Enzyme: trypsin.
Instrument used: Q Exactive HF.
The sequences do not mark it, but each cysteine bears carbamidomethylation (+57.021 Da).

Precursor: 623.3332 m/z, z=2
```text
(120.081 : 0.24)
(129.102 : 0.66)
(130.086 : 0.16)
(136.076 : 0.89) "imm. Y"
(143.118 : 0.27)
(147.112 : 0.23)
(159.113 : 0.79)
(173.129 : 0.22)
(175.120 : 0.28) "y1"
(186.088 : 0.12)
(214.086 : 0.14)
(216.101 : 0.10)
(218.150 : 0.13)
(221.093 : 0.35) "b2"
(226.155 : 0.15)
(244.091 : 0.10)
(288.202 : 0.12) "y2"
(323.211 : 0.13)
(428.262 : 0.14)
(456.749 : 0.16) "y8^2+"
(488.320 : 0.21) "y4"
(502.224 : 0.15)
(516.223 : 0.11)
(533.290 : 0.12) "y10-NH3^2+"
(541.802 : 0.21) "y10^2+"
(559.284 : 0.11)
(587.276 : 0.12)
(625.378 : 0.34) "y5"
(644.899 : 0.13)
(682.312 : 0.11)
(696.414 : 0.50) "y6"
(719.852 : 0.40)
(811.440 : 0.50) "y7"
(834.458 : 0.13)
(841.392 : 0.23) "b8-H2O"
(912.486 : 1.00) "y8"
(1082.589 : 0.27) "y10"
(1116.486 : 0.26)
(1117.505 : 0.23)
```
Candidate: YGITDAHTVLR
Confidence: firm, 99%
Alternative assignments: none
Mods: none
Elemental formula: C55H88N16O17
Mass error: +0.4 ppm
Cleavages seen: 9 of 10
Residues whose order the peaks leave open: T8-V9